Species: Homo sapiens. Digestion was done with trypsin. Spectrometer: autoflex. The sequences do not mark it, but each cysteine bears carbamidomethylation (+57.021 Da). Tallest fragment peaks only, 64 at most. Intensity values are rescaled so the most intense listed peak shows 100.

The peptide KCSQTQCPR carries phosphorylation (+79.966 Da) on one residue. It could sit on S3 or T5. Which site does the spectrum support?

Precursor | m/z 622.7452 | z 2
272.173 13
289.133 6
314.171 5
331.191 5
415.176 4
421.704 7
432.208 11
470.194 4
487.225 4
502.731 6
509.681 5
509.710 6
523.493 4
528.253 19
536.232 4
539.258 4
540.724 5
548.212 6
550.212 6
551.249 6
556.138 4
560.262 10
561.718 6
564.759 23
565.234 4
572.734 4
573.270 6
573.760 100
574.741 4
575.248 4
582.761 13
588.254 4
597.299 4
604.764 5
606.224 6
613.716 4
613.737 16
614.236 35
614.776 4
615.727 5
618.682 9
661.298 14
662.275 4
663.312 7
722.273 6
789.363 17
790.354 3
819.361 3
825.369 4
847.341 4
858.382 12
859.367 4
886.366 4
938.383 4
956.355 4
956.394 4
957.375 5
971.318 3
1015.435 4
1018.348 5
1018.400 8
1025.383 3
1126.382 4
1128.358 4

It is on S3, making the peptide KCS[+79.9663]QTQCPR. y5 at 661.298 and y6 at 789.363 can be explained by S3 but not by T5.

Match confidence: high, 99%
Labelled peaks:
y2 272.173
b2 289.133
y3-NH3 415.176
y3 432.208
y8-H3PO4^2 509.710
y4 560.262
p-H3PO4^2 573.760
p-H2O^2 613.737
p-NH3^2 614.236
y5 661.298
y6 789.363
y7-H3PO4 858.382
y7 956.355
y8-H3PO4 1018.400